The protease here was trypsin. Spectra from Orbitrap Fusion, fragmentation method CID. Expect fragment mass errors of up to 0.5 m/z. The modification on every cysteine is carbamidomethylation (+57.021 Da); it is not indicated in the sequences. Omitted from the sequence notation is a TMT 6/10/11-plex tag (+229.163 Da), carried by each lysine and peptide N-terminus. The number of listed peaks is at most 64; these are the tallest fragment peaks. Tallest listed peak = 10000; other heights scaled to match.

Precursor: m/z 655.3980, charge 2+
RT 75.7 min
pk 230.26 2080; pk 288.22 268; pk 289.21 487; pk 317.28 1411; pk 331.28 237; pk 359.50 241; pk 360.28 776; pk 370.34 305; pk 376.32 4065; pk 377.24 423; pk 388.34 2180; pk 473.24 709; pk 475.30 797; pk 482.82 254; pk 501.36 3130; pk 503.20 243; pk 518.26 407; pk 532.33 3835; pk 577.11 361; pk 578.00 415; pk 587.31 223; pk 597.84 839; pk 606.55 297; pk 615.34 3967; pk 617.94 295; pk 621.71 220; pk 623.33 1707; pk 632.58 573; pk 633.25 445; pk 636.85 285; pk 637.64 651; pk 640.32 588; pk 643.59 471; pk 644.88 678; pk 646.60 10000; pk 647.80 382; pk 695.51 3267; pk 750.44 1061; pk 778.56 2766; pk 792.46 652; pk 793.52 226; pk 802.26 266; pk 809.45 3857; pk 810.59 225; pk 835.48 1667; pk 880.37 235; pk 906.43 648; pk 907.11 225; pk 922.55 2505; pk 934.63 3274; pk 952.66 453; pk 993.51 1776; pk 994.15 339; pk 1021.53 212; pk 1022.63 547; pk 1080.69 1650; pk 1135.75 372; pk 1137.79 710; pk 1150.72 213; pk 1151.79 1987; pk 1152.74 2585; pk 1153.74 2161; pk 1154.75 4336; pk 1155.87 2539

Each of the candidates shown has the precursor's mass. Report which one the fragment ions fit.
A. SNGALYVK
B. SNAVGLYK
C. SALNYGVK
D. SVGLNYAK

Option C.

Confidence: very high
Assignments: 646.60 [p-H2O 2+], 376.32 [y1], 615.34 [b4], 809.45 [y5], 532.33 [y3], 934.63 [b7], 695.51 [y4], 501.36 [b3], 778.56 [b5], 922.55 [y6], 388.34 [b2], 993.51 [y7], 835.48 [b6], 317.28 [b1], 750.44 [a5], 475.30 [y2], 360.28 [a2], 473.24 [a3], 792.46 [y5-NH3], 289.21 [a1], 377.24 [y1 iso1], 370.34 [b2-H2O], 793.52 [y5-NH3 iso1], 810.59 [y5 iso1]